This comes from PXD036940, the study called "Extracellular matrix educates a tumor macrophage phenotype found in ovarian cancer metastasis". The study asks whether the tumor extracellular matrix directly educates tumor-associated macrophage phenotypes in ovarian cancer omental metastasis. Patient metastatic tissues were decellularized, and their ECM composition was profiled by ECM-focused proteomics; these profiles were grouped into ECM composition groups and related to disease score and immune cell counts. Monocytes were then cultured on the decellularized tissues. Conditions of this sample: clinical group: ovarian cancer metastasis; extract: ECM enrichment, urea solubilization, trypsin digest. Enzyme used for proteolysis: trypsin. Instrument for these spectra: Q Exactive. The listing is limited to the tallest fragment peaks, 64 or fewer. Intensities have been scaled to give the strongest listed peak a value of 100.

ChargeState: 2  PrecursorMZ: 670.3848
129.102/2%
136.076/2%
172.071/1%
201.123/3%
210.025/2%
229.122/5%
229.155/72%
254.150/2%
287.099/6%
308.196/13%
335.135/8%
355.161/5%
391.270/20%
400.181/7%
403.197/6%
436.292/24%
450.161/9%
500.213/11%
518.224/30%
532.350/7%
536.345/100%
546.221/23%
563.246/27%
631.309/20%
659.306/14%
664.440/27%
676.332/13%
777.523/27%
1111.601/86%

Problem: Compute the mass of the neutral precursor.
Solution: 1338.755 Da, the result of (m/z minus 1.00728) times 2.

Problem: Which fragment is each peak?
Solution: 229.155 is y2 | 536.345 is y5 | 664.440 is y6 | 777.523 is y7 | 229.122 is b2 | 400.181 is b4 | 563.246 is b5 | 676.332 is b6 | 546.221 is b5-NH3 | 659.306 is b6-NH3 | 201.123 is a2 | 172.071 is int(GN) | 287.099 is int(DGN) | 308.196 is int(PPI) | 335.135 is int(GNY) | 436.292 is int(LKPP) | 450.161 is int(DGNY) | 136.076 is Imm-Y

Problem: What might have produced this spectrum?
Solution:
#1 LDGNYLKPPIPL, 0.99

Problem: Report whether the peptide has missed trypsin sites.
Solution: None present.

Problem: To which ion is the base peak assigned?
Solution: m/z: 536.345 | Ion: y5 | Description: the last 5 residues (PPIPL), charge 1+

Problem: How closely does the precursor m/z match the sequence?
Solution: Calculated m/z: 670.3846; error: +0.2 ppm.